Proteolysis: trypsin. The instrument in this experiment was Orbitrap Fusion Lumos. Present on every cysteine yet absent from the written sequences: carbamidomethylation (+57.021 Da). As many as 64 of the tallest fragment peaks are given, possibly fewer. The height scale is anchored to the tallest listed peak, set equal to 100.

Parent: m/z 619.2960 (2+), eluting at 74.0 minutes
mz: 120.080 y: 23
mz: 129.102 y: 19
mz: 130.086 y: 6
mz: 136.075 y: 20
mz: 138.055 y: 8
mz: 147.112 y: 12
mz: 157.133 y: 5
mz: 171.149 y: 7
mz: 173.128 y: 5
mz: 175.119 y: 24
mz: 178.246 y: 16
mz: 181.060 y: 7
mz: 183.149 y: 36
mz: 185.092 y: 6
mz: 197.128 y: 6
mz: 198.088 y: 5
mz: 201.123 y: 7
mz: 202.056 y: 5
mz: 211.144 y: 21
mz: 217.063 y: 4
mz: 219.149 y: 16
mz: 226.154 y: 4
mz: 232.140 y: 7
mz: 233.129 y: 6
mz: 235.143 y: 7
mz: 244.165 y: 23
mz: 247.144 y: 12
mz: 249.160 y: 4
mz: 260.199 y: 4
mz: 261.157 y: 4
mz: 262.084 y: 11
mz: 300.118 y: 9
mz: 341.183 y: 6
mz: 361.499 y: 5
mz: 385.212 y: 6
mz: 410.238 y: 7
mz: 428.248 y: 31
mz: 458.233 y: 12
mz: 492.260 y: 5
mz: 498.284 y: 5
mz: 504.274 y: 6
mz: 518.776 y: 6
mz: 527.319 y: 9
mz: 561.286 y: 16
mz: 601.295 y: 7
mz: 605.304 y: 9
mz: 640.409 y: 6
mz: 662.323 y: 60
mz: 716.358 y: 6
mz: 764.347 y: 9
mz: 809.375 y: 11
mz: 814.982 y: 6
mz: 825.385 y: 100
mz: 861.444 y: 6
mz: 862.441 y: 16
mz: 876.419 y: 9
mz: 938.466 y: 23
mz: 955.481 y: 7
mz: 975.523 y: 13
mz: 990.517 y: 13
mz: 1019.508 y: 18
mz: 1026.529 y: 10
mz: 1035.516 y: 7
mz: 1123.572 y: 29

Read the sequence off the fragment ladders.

Since the precursor at m/z 619.2960 has charge 2+, its neutral mass is 1236.577 Da.

From a start of water plus a proton (19.018), the y ions read from the C-terminal end:
y1 175.119: +156.101 = R
y2 232.140: +57.021 = G
y4 458.233: +226.093 = perhaps E + P (order unknown)
y5 605.304: +147.071 = F
y6 662.323: +57.019 = G
y7 825.385: +163.062 = Y
y8 938.466: +113.081 = L/I
y9 1035.516: +97.050 = P
From the final y ion to the full peptide (MH+): 202.07 = perhaps A + M, or D + S (order unknown)

These steps get as far as <202.07>PLYGF<226.093>GR, leaving the gaps open. Read L as L or I.

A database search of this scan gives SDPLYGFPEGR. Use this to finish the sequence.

Gap 202.07 -> SD (202.059)
Gap 226.093 -> PE (226.095)
Peptide mass: 1236.578 Da (calculated).

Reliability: 0.99
Peaks accounted for: y7 = 825.385, y6 = 662.323, y1 = 175.119, imm. F = 120.080, y8 = 938.466, imm. Y = 136.075, y4 = 458.233, b3 = 300.118, y5 = 605.304, y9 = 1035.516, y2 = 232.140